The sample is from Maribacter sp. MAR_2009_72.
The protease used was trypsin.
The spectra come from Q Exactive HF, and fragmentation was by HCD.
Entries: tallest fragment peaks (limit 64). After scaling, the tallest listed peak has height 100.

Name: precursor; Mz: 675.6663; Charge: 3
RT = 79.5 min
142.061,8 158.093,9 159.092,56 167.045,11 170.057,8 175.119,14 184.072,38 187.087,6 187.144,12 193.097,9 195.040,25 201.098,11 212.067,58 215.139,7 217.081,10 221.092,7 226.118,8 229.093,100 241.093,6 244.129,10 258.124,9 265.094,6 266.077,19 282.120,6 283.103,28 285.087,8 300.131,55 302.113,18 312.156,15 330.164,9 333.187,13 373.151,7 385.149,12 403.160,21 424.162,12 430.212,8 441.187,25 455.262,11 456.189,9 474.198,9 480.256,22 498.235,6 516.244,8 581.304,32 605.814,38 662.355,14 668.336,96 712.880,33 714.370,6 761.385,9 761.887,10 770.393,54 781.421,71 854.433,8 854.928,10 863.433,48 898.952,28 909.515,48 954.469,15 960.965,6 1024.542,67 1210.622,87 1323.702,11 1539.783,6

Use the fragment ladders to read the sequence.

A neutral mass of 2023.977 Da follows from the precursor at m/z 675.6663 with charge 3+.

y ladder from the C-terminus, baseline water + proton = 19.018:
y1 175.119: +156.101 = R
y3 333.187: +158.068 = maybe A + S, or G + T; order not shown
y4 480.256: +147.069 = F
y5 581.304: +101.048 = T
y6 668.336: +87.032 = S
y7 781.421: +113.085 = L/I
y8 909.515: +128.094 = K
y9 1024.542: +115.027 = D
y10 1210.622: +186.080 = W
y11 1323.702: +113.080 = L/I
y13 1539.783: +216.081 = maybe C + L/I, or D + T, or E + S; order not shown
From: last y ion; to: whole peptide (MH+); difference: 485.20 = an open gap

Starting from a proton (1.007), the b series reads from the N-terminus:
b2 229.093: +228.086 = maybe M + P, or N + N; order not shown
b3 300.131: +71.038 = A

From b 300.131, y 1539.783 and the neutral mass: 186.08 = W

Together the steps give [gap 228.086]AW[gap 216.081]LWDKLSTF[gap 158.068]R, with each open stretch written as its mass. L is written for L/I.

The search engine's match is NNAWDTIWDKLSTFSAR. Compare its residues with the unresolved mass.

228.086 = NN (calculated 228.086)
216.081 = DT (calculated 216.075)
158.068 = SA (calculated 158.069)
The whole peptide comes to 2023.975 Da, against 2023.977 measured.

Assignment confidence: very high, 99%
Peaks accounted for: 158.09 (y1-NH3+), 159.09 (immonium W), 175.12 (y1+), 187.14 (TI-CO internal), 201.10 (a2+), 212.07 (b2-NH3+), 215.14 (TI internal), 217.08 (DT internal), 229.09 (b2+), 244.13 (DK internal), 258.12 (AW internal), 282.12 (b3-H2O+), 283.10 (b3-NH3+), 300.13 (b3+), 302.11 (WD internal), 312.16 (DTI-H2O internal), 330.16 (DTI internal), 333.19 (y3+), 373.15 (AWD internal), 385.15 (WDT-H2O internal), 403.16 (WDT internal), 455.26 (y8++), 474.20 (AWDT internal), 480.26 (y4+), 516.24 (WDTI internal), 581.30 (y5+), 605.81 (y10++), 662.36 (y11++), 668.34 (y6+), 712.88 (y12++), 761.39 (y13-H2O++), 761.89 (y13-NH3++), 770.39 (y13++), 781.42 (y7+), 854.43 (y14-H2O++), 854.93 (y14-NH3++), 863.43 (y14++), 898.95 (y15++), 909.52 (y8+), 1024.54 (y9+), 1210.62 (y10+), 1323.70 (y11+), 1539.78 (y13+)